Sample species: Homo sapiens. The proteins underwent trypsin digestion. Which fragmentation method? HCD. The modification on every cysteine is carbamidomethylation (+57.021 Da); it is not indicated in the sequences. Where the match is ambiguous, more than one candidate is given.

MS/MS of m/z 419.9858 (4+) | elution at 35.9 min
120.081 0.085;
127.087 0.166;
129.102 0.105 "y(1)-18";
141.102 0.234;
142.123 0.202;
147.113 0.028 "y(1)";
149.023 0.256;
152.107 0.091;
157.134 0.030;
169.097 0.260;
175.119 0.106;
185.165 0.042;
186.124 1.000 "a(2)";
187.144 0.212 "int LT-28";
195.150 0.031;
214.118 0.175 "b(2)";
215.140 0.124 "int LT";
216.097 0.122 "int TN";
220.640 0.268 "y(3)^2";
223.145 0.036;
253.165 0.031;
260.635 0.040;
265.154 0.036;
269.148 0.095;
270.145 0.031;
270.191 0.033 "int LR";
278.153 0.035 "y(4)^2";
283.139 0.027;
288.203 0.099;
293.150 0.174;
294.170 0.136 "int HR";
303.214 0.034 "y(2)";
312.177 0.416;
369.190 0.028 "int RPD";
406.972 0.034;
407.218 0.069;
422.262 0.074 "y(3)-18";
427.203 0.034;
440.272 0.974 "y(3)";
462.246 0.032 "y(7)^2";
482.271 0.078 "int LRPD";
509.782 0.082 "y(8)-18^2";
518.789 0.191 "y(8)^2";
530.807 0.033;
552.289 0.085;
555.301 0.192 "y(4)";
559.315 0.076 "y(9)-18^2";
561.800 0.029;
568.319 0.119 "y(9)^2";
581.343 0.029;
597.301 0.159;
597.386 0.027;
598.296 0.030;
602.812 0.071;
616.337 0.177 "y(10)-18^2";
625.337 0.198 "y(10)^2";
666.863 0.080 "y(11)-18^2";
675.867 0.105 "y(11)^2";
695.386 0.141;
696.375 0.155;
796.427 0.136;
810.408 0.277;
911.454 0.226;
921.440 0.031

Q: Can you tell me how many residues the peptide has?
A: The peptide has 14 residues.

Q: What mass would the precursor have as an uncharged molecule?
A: 1675.914 Da [(m/z − 1.00728) × 4].

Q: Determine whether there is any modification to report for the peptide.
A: Yes, namely deamidation on N11.

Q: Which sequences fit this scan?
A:
1. NVLTNVLRPDN[Deamidated]HRK [99%]

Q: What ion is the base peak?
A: The ion at m/z 186.124 is a(2), corresponding to the first 2 residues (NV), charge 1+, minus CO.

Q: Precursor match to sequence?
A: The expected m/z is 419.9852, making the error +1.4 ppm.

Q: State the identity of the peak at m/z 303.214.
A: Identity of m/z 303.214: y(2) - the last 2 residues (RK), charge 1+.